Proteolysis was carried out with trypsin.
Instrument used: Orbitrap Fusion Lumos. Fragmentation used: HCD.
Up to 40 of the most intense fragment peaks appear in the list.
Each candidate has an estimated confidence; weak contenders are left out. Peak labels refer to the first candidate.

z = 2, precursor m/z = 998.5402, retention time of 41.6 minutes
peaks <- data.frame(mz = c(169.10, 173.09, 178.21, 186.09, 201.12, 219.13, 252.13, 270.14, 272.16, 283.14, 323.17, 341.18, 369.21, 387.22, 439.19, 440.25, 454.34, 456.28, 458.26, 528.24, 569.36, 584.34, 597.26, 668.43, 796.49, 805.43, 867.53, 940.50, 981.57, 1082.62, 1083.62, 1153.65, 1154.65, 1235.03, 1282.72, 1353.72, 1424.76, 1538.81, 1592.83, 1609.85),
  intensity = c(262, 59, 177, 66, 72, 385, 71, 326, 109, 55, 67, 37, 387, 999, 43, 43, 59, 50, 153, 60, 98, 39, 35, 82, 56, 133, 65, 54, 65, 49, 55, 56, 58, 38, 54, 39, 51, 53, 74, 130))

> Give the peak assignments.
219.13	y2
387.22	y4
458.26	y5
454.34	b4
569.36	b5
668.43	b6
796.49	b7
867.53	b8
981.57	b9
1082.62	b10
1153.65	b11
1353.72	b13
1424.76	b14
1538.81	b15
1609.85	b16
805.43	b16^2
201.12	y2-H2O
272.16	y3-H2O
369.21	y4-H2O
440.25	y5-H2O
940.50	y19-NH3^2
1592.83	b16-NH3
169.10	int AP
173.09	int TA
186.09	int AN
252.13	int PAT-H2O
270.14	int PAT
283.14	int NAP
341.18	int APAT
456.28	int KLDV
1083.62	b10 iso1
1154.65	b11 iso1

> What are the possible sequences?
VLKLDVQANTAEAANAPATV (almost certain, 99%)